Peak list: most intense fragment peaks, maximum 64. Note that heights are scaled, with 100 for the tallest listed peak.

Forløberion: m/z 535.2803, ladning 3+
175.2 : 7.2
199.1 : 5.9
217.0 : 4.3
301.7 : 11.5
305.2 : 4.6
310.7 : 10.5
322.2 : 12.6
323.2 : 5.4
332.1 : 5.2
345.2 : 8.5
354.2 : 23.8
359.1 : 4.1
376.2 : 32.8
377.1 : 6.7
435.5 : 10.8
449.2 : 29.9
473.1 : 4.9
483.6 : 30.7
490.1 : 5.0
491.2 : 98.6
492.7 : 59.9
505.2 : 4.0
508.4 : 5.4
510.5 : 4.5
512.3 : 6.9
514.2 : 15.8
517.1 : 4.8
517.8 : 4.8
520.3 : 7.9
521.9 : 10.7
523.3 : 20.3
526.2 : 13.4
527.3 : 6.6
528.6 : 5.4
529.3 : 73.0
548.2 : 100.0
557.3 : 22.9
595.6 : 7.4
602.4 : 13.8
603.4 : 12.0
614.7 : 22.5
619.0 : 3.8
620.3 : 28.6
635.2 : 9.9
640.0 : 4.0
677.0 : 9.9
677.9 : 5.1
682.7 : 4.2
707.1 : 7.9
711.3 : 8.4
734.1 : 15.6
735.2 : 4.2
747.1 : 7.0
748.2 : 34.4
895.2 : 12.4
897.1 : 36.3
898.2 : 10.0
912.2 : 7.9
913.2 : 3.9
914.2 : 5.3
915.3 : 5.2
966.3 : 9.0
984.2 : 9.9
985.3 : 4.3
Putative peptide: [+229.1629]-LEFDYSEDK[+229.1629]
Posterior probability: 99%
Precursor mass error: +0.5 ppm | Intensity explained: 57% | Cleavages seen: 5 of 8 | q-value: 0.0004 | Protein: Transforming acidic coiled-coil-containing protein 2 (Tacc2, Q9JJG0) | Neutral mass: 1602.819 Da | Stretches of unproven order: L1-D4
Peaks accounted for:
* 310.7 = y3^2
* 345.2 = y4-H2O^2
* 354.2 = y4^2
* 376.2 = y1
* 377.1 = y1 13C
* 435.5 = y5^2
* 449.2 = b5^2
* 483.6 = b6-H2O^2
* 491.2 = y2
* 492.7 = b6^2
* 529.3 = p-H2O^3
* 548.2 = b7-H2O^2
* 557.3 = b7^2
* 614.7 = b8^2
* 620.3 = y3
* 966.3 = b6-H2O

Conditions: Sample source (organism): Mus musculus. Protease: trypsin. Fragmented using CID. Low-resolution MS/MS; allow 0.5 m/z on fragment masses.